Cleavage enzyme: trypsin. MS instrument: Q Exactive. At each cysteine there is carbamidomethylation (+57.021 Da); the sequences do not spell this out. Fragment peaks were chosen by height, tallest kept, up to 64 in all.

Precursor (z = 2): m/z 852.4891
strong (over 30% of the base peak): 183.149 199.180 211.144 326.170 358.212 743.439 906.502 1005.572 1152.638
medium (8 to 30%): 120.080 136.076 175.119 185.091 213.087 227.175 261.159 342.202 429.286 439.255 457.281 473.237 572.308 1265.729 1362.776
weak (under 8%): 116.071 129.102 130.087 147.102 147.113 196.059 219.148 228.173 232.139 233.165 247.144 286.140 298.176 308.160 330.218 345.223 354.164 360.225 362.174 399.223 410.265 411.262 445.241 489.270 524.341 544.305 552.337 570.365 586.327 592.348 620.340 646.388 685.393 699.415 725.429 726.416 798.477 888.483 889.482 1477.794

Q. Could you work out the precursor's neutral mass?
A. By the relation M = (m/z − 1.00728) × 2, M is 1702.964 Da.

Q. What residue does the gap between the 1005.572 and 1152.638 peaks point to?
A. They sit 147.066 apart, and that matches phenylalanine (F) (residue mass 147.068).

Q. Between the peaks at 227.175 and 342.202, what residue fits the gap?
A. Gap of 115.027 observed, consistent with residue mass 115.027 for aspartate (D).

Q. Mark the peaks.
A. y8 = 906.502, y7 = 743.439, y9 = 1005.572, int. PL = 211.144, y10 = 1152.638, int. PLF = 358.212, int. PL-CO = 183.149, a2 = 199.180, int. LDP = 326.170, y12 = 1362.776, int. PLFV = 457.281, b3 = 342.202, b2 = 227.175, int. DPLF = 473.237, int. DP = 213.087, imm(F) = 120.080, y1 = 175.119, y11 = 1265.729, b4 = 439.255, imm(Y) = 136.076, int. PS = 185.091, int. LF = 261.159, y2 = 232.139, int. PLFVY = 620.340, y13 = 1477.794, int. FV = 247.144, y3 = 345.223, int. FV-CO = 219.148, int. LF-CO = 233.165, y6 = 646.388, b5 = 552.337, y8-NH3 = 889.482, y8-NH3++ = 445.241, y7-NH3 = 726.416, int. LFV = 360.225, b7 = 798.477, a5 = 524.341, int. PSTI = 399.223, a4 = 411.262, int. PST = 286.140, y7-H2O = 725.429, y8-H2O = 888.483

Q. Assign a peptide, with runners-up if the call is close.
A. LLDPLFVYPSTILGR
Certainty: confident
Competing matches: none